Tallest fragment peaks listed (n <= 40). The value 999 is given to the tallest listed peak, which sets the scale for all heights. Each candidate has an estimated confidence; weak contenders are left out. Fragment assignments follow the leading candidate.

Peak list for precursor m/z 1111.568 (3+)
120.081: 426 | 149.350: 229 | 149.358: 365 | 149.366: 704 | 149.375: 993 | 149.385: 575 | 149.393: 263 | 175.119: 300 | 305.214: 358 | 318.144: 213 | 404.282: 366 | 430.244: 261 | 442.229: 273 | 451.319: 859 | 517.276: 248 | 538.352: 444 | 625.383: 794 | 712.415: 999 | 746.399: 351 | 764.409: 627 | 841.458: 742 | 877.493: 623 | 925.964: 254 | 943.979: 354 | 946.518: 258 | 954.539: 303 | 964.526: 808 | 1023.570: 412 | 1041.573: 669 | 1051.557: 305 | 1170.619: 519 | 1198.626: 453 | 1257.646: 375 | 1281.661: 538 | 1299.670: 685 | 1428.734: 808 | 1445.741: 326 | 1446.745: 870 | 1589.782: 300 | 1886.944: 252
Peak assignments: 451.319 -> y1 +K(+304.21), 538.352 -> y2 +S, 625.383 -> y3 +S, 712.415 -> y4 +S, 841.458 -> y5 +E, 954.539 -> y6 +L, 1041.573 -> y7 +S, 1170.619 -> y8 +E, 1257.646 -> y9 +S, 1589.782 -> y13, 1886.944 -> y16 +PLS, 943.979 -> y16++, 404.282 -> b1 +(+304.21)-V, 764.409 -> b5, 877.493 -> b6 +L, 964.526 -> b7 +S, 1051.557 -> b8 +S, 1198.626 -> b9 +F, 1299.670 -> b10 +T, 1446.745 -> b11 +F, 1023.570 -> y7-H2O, 746.399 -> b5-H2O, 946.518 -> b7-H2O, 1281.661 -> b10-H2O, 1428.734 -> b11-H2O, 442.229 -> int. PLSGS, 120.081 -> immonium F, 305.214 -> whole tag
Top hit: (+304.21)-VSEGSLSSFTFPLSGSSTSESLESSSK(+304.21) 99%
Modifications: a TMTpro tag on the N-terminus and a TMTpro tag on K27 | Formula: C131[13C]14H232N30[15N]4O54 | Intensity explained: 76% | Protein: Multiple PDZ domain protein (MPDZ, O75970) | Location: 1823-1849 | Precursor neutral mass: 3331.682 Da | Order not fixed by the main ion series: S2-S5, P12-S14, G15-T18

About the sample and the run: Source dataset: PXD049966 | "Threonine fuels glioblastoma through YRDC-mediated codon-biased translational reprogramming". The specimen is from Homo sapiens. The sample: strain: GSC456; material: glioblastoma stem cells; health: glioblastoma; fraction: 04. The proteins underwent trypsin digestion. Peptides were fragmented with HCD and the spectra were recorded on Orbitrap Fusion Lumos.